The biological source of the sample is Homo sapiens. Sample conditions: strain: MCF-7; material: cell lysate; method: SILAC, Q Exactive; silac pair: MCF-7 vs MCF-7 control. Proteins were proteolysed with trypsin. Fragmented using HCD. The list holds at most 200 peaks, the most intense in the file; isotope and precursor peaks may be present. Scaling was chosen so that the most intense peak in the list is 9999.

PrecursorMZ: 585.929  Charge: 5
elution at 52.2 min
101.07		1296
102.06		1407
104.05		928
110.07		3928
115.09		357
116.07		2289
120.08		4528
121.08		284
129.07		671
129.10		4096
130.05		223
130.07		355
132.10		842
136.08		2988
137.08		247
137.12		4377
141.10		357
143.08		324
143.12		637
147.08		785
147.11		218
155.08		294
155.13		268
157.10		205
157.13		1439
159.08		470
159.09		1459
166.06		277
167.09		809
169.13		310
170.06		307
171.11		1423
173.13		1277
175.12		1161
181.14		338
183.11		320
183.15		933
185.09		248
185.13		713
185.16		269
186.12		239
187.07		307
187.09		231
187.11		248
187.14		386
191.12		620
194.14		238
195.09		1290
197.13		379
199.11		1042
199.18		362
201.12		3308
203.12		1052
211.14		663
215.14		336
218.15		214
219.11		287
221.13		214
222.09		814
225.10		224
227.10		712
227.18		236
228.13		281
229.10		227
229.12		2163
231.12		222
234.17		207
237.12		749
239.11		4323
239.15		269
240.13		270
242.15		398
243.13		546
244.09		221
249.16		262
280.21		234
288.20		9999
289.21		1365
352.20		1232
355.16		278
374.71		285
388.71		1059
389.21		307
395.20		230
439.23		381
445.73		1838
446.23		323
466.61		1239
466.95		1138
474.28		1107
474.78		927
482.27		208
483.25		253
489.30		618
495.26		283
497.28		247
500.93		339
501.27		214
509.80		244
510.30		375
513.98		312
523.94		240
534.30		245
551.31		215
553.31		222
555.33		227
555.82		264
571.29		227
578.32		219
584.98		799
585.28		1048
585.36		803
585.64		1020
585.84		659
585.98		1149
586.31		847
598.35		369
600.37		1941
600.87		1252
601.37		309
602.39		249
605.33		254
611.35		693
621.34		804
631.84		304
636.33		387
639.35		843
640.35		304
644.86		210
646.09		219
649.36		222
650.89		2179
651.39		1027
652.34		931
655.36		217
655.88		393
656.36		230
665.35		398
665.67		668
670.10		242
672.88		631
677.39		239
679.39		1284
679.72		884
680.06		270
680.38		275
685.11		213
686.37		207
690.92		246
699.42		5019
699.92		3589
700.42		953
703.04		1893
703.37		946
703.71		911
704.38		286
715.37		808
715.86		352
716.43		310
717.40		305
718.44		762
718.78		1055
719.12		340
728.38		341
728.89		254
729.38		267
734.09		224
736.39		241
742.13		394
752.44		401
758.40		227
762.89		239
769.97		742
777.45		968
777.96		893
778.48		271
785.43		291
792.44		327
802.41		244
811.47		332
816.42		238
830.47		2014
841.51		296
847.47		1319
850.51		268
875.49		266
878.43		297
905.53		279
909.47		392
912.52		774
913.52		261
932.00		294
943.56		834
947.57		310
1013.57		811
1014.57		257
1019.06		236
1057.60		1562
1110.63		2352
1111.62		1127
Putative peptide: THLSLSHNPEQKGVPTGFILPIRDIR (prob. 99%)
Modifications: none
Elemental formula: C131H213N39O37
Bond coverage: 15 of 25
From protein: C-1-tetrahydrofolate synthase, cytoplasmic (MTHFD1, P11586)
Organism: Homo sapiens
Precursor neutral mass: 2924.609 Da
Order not fixed by the main ion series: T1-H2, L5-S6, P9-E10, G17-D24
Fragment assignments:
  101.07 Imm-Q
  102.06 Imm-E
  110.07 Imm-H
  120.08 Imm-F
  121.08 Imm-F iso1
  175.12 y1
  239.11 b2
  288.20 y2
  289.21 y2 iso1
  352.20 b3
  355.16 internal-PEQ
  388.71 b7++
  389.21 b7++ iso1
  439.23 b4
  445.73 b8++
  446.23 b8++ iso1
  466.61 y12+++
  466.95 y12+++ iso1
  482.27 internal-PIRD
  483.25 internal-PEQK
  534.30 b5-H2O
  600.37 y10++
  600.87 y10++ iso1
  601.37 y10++ iso2
  611.35 a6
  621.34 b6-H2O
  639.35 b6
  640.35 b6 iso1
  650.89 y11++
  651.39 y11++ iso1
  679.39 y18+++
  679.72 y18+++ iso1
  699.42 y12++
  699.92 y12++ iso1
  700.42 y12++ iso2
  715.37 b13++
  717.40 y19+++
  752.44 y6-NH3
  758.40 b7-H2O
  777.45 y14++
  777.96 y14++ iso1
  841.51 y15++
  905.53 y16++